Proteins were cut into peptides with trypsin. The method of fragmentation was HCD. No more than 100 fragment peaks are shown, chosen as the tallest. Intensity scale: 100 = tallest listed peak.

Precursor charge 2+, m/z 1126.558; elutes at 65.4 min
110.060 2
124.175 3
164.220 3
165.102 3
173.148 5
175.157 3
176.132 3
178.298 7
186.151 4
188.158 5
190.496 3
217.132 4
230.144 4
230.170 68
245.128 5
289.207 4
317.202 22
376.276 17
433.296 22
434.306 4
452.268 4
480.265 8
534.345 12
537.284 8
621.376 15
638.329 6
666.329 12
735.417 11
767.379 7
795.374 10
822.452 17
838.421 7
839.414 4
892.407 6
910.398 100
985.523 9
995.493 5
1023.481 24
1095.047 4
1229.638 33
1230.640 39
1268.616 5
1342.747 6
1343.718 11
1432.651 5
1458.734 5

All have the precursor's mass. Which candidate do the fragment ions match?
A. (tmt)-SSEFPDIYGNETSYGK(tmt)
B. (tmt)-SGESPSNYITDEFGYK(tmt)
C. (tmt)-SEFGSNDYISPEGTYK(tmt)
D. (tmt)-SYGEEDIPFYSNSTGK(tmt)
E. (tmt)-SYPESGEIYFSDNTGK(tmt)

Answer: D, (tmt)-SYGEEDIPFYSNSTGK(tmt).

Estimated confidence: firm
Ion assignments: int PF-CO = 217.132; whole tag = 230.170; int PF = 245.128; a1 = 289.207; b1 = 317.202; y1 = 376.276; y2 = 433.296; a2 = 452.268; b2 = 480.265; y3 = 534.345; b3 = 537.284; y4 = 621.376; b4 = 666.329; y5 = 735.417; a5 = 767.379; b5 = 795.374; y6 = 822.452; b6 = 910.398; y7 = 985.523; a7 = 995.493; b7 = 1023.481; y9 = 1229.638; y9 13C = 1230.640